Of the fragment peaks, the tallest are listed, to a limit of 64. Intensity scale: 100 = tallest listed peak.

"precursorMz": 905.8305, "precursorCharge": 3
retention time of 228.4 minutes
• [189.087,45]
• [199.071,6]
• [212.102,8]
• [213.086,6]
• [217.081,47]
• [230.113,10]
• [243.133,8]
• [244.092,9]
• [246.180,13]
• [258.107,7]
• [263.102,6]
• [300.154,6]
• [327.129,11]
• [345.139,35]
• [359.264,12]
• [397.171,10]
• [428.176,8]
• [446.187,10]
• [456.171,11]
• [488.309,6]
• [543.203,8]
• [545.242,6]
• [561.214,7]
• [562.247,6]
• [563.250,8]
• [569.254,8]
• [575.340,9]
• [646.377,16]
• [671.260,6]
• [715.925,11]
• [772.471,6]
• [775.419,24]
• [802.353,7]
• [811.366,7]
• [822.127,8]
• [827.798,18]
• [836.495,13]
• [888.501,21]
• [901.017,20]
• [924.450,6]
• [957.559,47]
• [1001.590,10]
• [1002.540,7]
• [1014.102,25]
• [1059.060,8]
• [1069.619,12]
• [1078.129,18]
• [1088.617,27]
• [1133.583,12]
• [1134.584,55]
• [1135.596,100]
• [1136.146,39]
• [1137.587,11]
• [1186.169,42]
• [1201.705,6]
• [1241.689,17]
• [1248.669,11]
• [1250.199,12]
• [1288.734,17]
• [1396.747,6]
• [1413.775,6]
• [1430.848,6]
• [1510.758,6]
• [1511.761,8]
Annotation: y2 = 246.180, y3 = 359.264, y4 = 488.309, y5 = 575.340, y6 = 646.377, y7 = 775.419, y8 = 888.501, y9 = 1001.590, y10 = 1088.617, y11 = 1201.705, y12 = 1288.734, y13 = 1430.848, y13 2+ = 715.925, y14 2+ = 772.471, y15 2+ = 836.495, y16 2+ = 901.017, y17 2+ = 957.559, y18 2+ = 1014.102, y19 2+ = 1078.129, y21 2+ = 1186.169, y22 2+ = 1250.199, b2 = 217.081, b3 = 345.139, b4 = 446.187, b5 = 561.214, b7 = 802.353, y19-NH3 2+ = 1069.619, y22-NH3 2+ = 1241.689, b2-H2O = 199.071, b3-H2O = 327.129, b4-H2O = 428.176, b5-H2O = 543.203, b6-H2O = 671.260, a2 = 189.087, internal QT-H2O = 212.102, internal QT = 230.113, internal LE = 243.133, internal DQ = 244.092, internal EQ = 258.107
First choice: SEQTDQILEQLK(+14.02)SLSLLEASELVK, probable, 90%
PTMs: methylation on K12; Formula: C118H203N29O43; Bonds covered: 21 of 23; Residues whose order the peaks leave open: S1-E2, V23-K24

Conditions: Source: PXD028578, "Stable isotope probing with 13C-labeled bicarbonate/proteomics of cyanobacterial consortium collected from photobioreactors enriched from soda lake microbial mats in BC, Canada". The sample: organism: cyanobacterial consortium (Candidatus Phormidium alkaliphilum with heterotrophic bacteria); material: cell pellet; treatment: 13C-bicarbonate (2% 13C); setting: stirred photobioreactor, 16:8 h light:dark. Digestion was done with trypsin. The instrument in this experiment was Q Exactive; ions were fragmented by HCD.